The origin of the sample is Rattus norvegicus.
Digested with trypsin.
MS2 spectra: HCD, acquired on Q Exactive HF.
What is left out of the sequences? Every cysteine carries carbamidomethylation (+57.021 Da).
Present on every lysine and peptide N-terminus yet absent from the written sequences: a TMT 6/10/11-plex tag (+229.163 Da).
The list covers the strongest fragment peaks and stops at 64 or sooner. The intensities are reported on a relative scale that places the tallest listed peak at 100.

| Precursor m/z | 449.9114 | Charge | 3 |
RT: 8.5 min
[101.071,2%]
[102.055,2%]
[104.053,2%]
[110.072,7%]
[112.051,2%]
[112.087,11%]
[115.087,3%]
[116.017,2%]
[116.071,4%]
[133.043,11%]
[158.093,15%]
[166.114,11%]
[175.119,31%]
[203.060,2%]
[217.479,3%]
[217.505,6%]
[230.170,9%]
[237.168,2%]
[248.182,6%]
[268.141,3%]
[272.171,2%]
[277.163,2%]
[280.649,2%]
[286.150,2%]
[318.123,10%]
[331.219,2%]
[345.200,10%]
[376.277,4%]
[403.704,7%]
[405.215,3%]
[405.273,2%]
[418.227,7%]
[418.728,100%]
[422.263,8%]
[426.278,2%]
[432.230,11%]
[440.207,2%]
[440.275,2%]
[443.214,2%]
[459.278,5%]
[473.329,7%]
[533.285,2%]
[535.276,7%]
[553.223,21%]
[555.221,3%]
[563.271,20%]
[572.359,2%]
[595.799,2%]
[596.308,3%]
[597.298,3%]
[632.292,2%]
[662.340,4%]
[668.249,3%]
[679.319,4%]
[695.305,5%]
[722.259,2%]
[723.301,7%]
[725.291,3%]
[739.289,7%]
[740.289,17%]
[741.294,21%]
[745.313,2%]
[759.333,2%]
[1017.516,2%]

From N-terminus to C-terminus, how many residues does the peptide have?
9 amino acid residues.

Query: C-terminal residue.
Arginine, i.e. R.

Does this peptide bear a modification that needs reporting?
Modifications to report: none.

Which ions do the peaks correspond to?
175.119 → y1+
166.114 → y2++
280.649 → y4++
331.219 → b1+
459.278 → b2+
572.359 → b3+
1017.516 → b7+
158.093 → y1-NH3+
759.333 → y6-NH3+
101.071 → imm Q
102.055 → imm E
112.087 → imm R-NH3
230.170 → cleaved tag

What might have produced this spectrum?
TQISENDRR [near certain]

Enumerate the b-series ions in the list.
b1, b2, b3 and b7.